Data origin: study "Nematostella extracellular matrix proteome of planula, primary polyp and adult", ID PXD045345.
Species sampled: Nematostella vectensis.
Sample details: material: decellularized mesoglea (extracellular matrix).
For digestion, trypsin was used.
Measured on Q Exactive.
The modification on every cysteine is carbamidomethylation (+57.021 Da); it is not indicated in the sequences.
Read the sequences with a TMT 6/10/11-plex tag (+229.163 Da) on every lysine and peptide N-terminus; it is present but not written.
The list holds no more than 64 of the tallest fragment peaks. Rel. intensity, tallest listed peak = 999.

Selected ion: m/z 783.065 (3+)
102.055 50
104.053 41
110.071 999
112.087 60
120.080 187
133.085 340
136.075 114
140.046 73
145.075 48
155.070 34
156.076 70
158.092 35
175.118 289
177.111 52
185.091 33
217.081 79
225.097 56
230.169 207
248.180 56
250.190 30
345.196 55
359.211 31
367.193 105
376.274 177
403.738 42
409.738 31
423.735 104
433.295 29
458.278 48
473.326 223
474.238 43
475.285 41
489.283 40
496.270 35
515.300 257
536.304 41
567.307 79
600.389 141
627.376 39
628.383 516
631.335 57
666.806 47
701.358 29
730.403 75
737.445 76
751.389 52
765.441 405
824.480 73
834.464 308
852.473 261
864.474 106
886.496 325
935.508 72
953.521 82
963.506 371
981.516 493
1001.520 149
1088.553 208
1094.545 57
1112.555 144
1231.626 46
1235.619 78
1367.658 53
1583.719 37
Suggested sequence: DLGIHSEMFSDGVVDLVER
Reliability: 99%
Lower-ranked matches: none found
Taxon: Nematostella vectensis; Residues whose order the peaks leave open: G12-V13, D15-E18
Fragment matches: {"y1": 175.12, "y5": 631.34, "y6": 730.40, "y8": 886.50, "y9": 1001.52, "y10": 1088.55, "y11": 1235.62, "b1": 345.20, "b2": 458.28, "b3": 515.30, "b4": 628.38, "b5": 765.44, "b6": 852.47, "b7": 981.52, "b8": 1112.56, "y1-17": 158.09, "b6-18": 834.46, "b7-18": 963.51, "b8-18": 1094.55, "a4": 600.39, "a5": 737.45, "a6": 824.48, "a7": 953.52, "int. SE": 217.08, "int. HS": 225.10, "imm. E": 102.06, "imm. M": 104.05, "imm. H": 110.07, "imm. R-17": 112.09, "imm. F": 120.08, "cleaved tag": 230.17}